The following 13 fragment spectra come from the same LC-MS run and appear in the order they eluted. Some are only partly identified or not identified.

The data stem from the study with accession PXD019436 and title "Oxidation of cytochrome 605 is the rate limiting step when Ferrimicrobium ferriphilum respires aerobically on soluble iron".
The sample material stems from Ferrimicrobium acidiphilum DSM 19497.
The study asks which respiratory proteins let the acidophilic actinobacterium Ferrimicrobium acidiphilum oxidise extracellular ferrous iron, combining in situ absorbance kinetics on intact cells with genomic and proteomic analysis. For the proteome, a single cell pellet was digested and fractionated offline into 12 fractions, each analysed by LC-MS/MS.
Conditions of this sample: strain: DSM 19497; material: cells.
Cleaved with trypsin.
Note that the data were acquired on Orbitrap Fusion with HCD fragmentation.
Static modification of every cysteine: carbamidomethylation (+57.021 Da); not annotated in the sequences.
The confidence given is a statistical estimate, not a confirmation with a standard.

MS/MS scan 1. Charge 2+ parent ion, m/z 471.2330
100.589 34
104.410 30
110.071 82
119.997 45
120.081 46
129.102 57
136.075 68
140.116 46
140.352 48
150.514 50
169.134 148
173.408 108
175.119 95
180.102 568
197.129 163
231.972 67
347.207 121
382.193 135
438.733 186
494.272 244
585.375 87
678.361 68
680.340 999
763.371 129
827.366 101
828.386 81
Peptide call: no confident match
Observed mass: 940.451 Da

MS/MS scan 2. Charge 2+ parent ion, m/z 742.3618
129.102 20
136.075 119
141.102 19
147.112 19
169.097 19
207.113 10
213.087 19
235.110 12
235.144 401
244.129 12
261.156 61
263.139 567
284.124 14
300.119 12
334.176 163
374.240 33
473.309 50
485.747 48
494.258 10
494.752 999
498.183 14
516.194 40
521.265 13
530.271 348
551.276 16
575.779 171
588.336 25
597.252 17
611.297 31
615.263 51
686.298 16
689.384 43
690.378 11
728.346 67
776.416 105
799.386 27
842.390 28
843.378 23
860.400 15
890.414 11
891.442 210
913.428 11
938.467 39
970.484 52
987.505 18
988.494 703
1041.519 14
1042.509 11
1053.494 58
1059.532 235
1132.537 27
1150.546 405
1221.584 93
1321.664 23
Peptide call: no peptide assigned
Observed mass: 1482.709 Da

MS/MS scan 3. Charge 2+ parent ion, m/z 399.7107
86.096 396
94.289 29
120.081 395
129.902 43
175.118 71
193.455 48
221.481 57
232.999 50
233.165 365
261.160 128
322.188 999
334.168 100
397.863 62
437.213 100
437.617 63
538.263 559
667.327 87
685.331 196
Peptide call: unidentified
Observed mass: 797.407 Da

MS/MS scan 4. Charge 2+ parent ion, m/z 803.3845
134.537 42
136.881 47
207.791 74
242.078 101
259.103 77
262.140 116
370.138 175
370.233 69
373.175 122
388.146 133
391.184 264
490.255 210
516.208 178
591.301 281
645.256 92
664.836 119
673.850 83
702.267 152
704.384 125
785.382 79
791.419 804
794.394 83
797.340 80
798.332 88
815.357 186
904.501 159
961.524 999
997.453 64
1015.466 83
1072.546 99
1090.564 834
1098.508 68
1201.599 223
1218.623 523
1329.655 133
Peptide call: none found
Observed mass: 1604.754 Da

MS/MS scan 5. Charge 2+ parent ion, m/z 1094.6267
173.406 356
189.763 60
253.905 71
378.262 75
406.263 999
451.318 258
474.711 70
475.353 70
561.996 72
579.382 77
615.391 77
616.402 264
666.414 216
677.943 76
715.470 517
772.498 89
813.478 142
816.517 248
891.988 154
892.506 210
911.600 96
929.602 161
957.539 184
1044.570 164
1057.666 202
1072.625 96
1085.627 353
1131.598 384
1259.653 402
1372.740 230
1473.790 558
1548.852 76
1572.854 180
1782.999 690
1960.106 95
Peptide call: unknown
Observed mass: 2187.239 Da

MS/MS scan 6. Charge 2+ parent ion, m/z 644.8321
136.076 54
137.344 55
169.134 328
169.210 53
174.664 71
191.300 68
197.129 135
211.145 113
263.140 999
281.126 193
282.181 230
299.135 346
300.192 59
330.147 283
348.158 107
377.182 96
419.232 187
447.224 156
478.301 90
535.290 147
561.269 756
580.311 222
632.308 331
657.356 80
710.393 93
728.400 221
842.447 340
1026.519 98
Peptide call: M(ox)SRQLTHFPR, doubtful
Observed mass: 1287.650 Da
Identified fragments:
632.308 b5
419.232 y3
657.356 y5

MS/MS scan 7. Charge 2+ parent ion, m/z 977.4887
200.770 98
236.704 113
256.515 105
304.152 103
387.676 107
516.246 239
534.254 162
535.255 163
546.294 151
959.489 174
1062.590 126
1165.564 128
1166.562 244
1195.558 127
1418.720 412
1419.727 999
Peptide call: no peptide assigned
Observed mass: 1952.963 Da

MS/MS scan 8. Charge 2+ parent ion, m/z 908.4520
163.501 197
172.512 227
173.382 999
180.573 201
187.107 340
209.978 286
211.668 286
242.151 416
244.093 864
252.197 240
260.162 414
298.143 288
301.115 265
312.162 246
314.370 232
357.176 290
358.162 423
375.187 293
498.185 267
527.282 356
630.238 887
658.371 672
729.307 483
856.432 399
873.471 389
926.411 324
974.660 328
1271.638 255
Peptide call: none found
Observed mass: 1814.889 Da

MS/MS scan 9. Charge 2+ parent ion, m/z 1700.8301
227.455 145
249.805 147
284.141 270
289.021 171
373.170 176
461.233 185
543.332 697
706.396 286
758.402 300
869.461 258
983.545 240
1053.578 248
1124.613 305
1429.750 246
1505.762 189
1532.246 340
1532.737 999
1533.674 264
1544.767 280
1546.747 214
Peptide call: no peptide assigned
Observed mass: 3399.646 Da

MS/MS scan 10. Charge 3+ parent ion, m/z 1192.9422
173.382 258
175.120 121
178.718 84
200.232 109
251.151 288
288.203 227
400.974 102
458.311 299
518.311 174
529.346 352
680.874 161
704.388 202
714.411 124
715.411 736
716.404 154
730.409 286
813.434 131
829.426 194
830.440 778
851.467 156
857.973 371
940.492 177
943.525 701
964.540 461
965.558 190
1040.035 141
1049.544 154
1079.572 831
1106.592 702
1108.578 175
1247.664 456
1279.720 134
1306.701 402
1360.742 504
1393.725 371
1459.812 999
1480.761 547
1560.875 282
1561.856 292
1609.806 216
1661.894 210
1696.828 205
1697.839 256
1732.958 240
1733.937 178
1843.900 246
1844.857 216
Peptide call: no peptide assigned
Observed mass: 3575.805 Da
Several fragments fit a peptide of similar m/z: HLPGIWFLDPALVTTAM(ox)SESSISYLDGEAGILR, charge 3, m/z 1192.61; its peaks: y1 175.120, b2 251.151, y2 288.203, y4 458.311, b5 518.311, y5 529.346, b6 704.388, y7 715.411, y8 830.440, y9 943.525, b8 964.540, b9 1079.572, b11 1247.664, y12 1306.701, b12 1360.742, y13 1393.725, b13 1459.812, y14 1480.761, y15 1609.806, y16 1696.828

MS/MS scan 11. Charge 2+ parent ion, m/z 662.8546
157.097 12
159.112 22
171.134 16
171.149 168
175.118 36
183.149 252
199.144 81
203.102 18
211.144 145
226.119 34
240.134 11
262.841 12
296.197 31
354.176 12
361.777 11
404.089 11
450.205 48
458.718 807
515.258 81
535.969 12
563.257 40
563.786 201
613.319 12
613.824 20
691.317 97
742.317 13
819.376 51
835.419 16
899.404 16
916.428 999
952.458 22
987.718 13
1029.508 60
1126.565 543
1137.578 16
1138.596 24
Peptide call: not identified
Observed mass: 1323.695 Da

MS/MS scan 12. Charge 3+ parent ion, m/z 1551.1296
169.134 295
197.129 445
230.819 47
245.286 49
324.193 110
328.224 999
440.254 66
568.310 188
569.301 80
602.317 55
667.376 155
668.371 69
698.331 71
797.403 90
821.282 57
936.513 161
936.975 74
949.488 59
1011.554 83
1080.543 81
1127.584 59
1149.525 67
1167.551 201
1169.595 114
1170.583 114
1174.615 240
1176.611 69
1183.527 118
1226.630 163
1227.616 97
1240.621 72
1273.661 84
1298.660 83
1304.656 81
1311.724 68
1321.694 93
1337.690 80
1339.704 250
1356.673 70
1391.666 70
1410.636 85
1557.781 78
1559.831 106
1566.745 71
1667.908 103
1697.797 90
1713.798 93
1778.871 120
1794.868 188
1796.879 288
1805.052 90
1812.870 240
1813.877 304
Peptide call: unknown
Observed mass: 4650.367 Da

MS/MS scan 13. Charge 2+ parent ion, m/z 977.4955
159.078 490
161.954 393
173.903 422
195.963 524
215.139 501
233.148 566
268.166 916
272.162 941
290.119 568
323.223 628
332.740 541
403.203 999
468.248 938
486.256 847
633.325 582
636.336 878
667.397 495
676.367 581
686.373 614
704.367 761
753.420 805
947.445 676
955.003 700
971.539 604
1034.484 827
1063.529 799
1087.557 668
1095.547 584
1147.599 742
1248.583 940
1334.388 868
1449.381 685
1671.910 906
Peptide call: no confident match
Observed mass: 1952.976 Da